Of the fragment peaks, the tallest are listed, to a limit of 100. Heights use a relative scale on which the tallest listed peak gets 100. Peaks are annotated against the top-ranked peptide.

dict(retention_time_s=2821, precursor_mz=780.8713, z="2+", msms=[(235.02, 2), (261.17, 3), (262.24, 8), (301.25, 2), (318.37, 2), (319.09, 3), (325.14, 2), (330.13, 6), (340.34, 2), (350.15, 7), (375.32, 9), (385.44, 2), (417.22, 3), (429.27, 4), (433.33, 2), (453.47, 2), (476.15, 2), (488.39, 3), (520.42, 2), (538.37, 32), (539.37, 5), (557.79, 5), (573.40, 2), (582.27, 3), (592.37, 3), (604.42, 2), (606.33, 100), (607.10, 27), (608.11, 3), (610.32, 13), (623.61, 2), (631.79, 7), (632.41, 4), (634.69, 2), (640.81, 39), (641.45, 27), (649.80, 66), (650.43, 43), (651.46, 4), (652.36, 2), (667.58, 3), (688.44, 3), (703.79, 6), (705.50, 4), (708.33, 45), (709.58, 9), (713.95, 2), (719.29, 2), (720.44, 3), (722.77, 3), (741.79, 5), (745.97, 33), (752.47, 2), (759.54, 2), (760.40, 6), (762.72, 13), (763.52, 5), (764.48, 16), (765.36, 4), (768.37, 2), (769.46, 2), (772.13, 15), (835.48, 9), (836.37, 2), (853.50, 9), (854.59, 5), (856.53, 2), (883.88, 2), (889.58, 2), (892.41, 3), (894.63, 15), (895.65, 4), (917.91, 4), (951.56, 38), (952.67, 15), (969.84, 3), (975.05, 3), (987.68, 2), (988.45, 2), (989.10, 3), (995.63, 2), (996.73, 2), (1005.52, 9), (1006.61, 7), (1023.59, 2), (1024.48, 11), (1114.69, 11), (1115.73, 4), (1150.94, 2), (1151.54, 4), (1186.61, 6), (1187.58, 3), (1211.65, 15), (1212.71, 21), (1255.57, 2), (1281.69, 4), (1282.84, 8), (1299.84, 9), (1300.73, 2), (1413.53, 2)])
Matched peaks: y2+ = 262.24, y3+ = 375.32, y4+ = 538.37, y5+ = 651.46, y6+ = 708.33, y8+ = 894.63, y9+ = 951.56, y10+ = 1114.69, y11+ = 1211.65, y11++ = 606.33, y12++ = 649.80, b3+ = 350.15, b5+ = 610.32, b8+ = 853.50, b10+ = 1023.59, b11+ = 1186.61, b12+ = 1299.84, b4-H2O+ = 429.27, b5-H2O+ = 592.37, b7-H2O+ = 764.48, b8-H2O+ = 835.48, b9-H2O+ = 892.41, b10-H2O+ = 1005.52, a5+ = 582.27, precursor-H2O++ = 772.13, y4+ isotope = 539.37, y5+ isotope = 652.36, b7-H2O+ isotope = 765.36, b8-H2O+ isotope = 836.37, b8+ isotope = 854.59, y8+ isotope = 895.65, y9+ isotope = 952.67, b10-H2O+ isotope = 1006.61, y10+ isotope = 1115.73, b11+ isotope = 1187.58, b12+ isotope = 1300.73
Proposed peptide: FDSPYGDAGLYLSR
Confidence: 99%
Alternatives: nothing close
Molecular formula: C71H101N17O23; Calculated mass: 1559.7256 Da; Explained intensity: 57%; Bonds covered: 10 of 13; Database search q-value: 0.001; Protein match: Leucine-binding protein domain-containing protein (ACA1_279470, L8H749); Position in protein: 81-94; Order not shown by the fragments: F1-D2, D7-A8, S13-R14

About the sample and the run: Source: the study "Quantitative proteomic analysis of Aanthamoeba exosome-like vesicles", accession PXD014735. The sample analysed here came from Acanthamoeba castellanii. Experimental condition: strain: ATCC 30010; material: extracellular vesicles from culture supernatant; medium: PYG medium (proteose peptone yeast extract glucose); extract: exosome-like vesicle protein, trypsin digest, desalted. The digestion used trypsin. The instrument in this experiment was LTQ Orbitrap; ions were fragmented by CID. Expect fragment mass errors of up to 0.5 m/z.